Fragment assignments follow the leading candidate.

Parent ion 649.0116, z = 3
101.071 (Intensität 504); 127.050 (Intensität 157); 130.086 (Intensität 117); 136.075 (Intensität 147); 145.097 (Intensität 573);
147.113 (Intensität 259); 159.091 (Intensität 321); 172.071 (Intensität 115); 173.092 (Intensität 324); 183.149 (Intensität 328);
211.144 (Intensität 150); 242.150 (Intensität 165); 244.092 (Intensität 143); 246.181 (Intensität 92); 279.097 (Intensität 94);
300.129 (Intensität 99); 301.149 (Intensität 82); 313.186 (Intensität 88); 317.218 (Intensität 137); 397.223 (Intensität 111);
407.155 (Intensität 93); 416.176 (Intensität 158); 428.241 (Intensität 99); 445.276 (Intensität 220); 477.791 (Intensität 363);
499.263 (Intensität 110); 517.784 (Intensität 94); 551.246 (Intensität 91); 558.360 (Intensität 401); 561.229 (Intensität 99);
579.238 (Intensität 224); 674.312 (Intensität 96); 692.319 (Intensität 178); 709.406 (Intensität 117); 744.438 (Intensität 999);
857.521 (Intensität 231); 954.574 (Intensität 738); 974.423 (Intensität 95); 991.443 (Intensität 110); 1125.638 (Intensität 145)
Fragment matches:
101.07 Q immonium
130.09 y1-NH3+
136.08 Y immonium
145.10 a2+
147.11 y1+
159.09 W immonium
172.07 int GN
173.09 b2+
183.15 int PL-CO
211.14 int PL
242.15 int LQ
244.09 int QD
246.18 y2+
279.10 int DY
300.13 int QGN
301.15 b3+
313.19 int LQA
317.22 y3+
397.22 int PLW
407.16 int QDY
416.18 b4+
445.28 y4+
477.79 y8++
499.26 int WLQA
551.25 a5+
558.36 y5+
561.23 b5-H2O+
579.24 b5+
674.31 b6-H2O+
692.32 b6+
709.41 int PLWLQA
744.44 y6+
857.52 y7+
954.57 y8+
974.42 b9-NH3+
991.44 b9+
1125.64 y10+
Match: TAQDYLQGNPLWLQAVK
Est. probability: 0.99
Formula: C89H137N23O26; Monoisotopic mass: 1944.0105 Da; Intensity explained: 96%; Backbone bonds with an ion: 14 of 16; Source protein: Small ribosomal subunit protein uS9c (AXG93_4012s1340, A0A176VLC2); Location: 128-144; Stretches of unproven order: T1-A2, G8-N9

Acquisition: Material from Marchantia polymorpha was analysed. The sample: run type: fraction series; material: thallus with rhizoids; pooled conditions: Tak-1, Tak-2, Mpfer-1, Mpmri-1; extract: strong cation exchange fractionation; fraction: SCX fraction 6. Digestion enzyme: trypsin. Precursors were fragmented using HCD; instrument: Q Exactive Plus.